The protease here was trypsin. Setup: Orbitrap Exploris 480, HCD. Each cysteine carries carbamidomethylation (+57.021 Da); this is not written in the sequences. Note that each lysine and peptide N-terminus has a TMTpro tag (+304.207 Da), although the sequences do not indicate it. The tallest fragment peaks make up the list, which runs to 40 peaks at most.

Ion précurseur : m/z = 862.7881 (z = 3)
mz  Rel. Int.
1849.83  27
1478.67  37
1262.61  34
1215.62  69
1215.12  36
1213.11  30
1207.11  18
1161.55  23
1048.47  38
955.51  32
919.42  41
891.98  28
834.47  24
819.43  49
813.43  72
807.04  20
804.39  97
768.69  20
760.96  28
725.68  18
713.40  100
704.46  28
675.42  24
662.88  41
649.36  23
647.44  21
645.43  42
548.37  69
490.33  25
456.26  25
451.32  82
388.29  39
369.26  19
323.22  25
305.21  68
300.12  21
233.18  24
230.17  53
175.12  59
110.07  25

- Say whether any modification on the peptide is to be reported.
  Modifications to report: none.

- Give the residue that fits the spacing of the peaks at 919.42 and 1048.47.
  The residue mass of glutamate (E) is 129.04, which matches the gap of 129.05.

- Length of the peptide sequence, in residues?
  Residue count: 18.

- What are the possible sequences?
  1. KIEESETIEDSSNQAAAR [0.99]

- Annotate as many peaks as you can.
  175.12 is y1 | 305.21 is intact tag | 369.26 is b1^2+ | 490.33 is b3^2+ | 662.88 is b6^2+ | 713.40 is b7^2+ | 804.39 is y8 | 834.47 is b9^2+ | 891.98 is b10^2+ | 919.42 is y9 | 1048.47 is y10 | 1161.55 is y11 | 1262.61 is y12 | 1478.67 is y14 | 1849.83 is y17